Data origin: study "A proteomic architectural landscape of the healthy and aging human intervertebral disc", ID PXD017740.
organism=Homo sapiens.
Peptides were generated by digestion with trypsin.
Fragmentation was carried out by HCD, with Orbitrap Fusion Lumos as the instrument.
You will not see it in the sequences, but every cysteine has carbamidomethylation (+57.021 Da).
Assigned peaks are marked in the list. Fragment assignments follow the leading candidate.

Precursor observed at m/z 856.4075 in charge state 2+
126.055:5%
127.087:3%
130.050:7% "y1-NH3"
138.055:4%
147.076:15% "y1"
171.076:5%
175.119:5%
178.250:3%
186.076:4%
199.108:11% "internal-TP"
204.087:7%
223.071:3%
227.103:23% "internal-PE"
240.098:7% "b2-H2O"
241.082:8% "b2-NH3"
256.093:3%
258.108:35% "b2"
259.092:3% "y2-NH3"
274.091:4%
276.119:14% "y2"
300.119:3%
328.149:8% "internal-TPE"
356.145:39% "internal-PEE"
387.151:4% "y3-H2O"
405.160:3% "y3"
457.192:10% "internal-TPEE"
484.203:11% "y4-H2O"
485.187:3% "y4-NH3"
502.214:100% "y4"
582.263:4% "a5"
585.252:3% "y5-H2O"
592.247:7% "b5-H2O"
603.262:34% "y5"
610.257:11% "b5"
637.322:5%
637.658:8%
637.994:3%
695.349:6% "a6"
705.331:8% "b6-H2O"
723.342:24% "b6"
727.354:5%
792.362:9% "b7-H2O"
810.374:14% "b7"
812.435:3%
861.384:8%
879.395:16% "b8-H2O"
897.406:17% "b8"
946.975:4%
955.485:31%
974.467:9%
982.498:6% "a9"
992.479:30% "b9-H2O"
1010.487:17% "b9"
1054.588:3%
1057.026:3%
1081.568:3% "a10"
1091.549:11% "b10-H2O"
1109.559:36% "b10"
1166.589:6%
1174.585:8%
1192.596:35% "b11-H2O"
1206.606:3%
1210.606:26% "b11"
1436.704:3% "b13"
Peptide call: EQQSHLSSIVTPEEQ
Match confidence: 99%
Modifications: none; Elemental formula: C71H114N20O29; Precursor mass error: -3.3 ppm; Cleavages seen: 11 of 14; Observed mass: 1710.800 Da; Termini: one end was not made by the enzyme